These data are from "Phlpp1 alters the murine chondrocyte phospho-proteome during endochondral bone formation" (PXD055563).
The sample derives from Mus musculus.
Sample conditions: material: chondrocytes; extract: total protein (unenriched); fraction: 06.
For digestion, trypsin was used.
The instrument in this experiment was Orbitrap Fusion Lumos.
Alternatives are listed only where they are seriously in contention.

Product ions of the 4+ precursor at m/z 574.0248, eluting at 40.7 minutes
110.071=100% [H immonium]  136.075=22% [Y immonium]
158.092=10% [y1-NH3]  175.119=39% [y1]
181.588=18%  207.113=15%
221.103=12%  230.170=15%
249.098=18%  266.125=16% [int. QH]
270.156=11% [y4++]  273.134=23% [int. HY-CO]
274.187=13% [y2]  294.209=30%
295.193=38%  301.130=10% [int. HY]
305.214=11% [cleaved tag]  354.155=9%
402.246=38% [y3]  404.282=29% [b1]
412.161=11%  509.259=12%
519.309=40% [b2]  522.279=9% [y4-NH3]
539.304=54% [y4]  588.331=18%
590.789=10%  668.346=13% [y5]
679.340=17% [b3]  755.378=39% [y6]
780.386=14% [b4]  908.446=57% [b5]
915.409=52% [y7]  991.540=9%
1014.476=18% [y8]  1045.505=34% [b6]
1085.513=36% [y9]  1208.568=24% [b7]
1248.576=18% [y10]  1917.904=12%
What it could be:
  (+304.21)-VDC(+57.02)TQHYAVC(+57.02)SEHQVR [99%]
Modified residues: a TMTpro tag on the N-terminus, carbamidomethylation on C3 and carbamidomethylation on C10
Chemical formula: C89[13C]7H150N28[15N]2O31S2
Bond coverage: 15 of 15
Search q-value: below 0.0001
Protein: Thioredoxin domain-containing protein 5 (Txndc5, Q91W90)
Protein positions: 231-246
Stretches of unproven order: none